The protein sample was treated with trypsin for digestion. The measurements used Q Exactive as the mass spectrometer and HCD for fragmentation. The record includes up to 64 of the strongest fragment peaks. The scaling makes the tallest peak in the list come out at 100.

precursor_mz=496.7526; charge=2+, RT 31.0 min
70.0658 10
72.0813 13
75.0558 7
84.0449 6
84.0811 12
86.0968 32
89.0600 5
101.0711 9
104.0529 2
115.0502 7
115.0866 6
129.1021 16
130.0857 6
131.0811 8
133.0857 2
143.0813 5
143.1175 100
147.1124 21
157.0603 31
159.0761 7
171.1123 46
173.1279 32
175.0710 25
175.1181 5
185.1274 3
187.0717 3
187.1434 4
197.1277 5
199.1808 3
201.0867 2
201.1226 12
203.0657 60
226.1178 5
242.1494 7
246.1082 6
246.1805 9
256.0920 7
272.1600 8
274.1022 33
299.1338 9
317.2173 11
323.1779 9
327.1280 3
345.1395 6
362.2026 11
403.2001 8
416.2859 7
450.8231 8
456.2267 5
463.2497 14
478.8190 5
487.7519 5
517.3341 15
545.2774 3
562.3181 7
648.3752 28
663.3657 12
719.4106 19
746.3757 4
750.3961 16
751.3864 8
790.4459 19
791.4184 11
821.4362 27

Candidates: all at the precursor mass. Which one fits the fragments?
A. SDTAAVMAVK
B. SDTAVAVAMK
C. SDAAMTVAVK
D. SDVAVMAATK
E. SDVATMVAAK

Selected: C, SDAAMTVAVK. Ion types: b and y; matched: 5 for A, 3 for B, 11 for C, 3 for D and 3 for E.

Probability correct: 0.90
Marked peaks: imm. V 72.0813 | imm. K-NH3 84.0811 | imm. M 104.0529 | y1-H2O 129.1021 | y1-NH3 130.0857 | y1 147.1124 | a2 175.0710 | b2 203.0657 | a3 246.1082 | y2 246.1805 | b3-H2O 256.0920 | internal TVA 272.1600 | b3 274.1022 | y3 317.2173 | b4-H2O 327.1280 | b4 345.1395 | internal AMTV 403.2001 | y4 416.2859 | prec-H2O^2 487.7519 | y5 517.3341 | y6 648.3752 | y7 719.4106 | y8 790.4459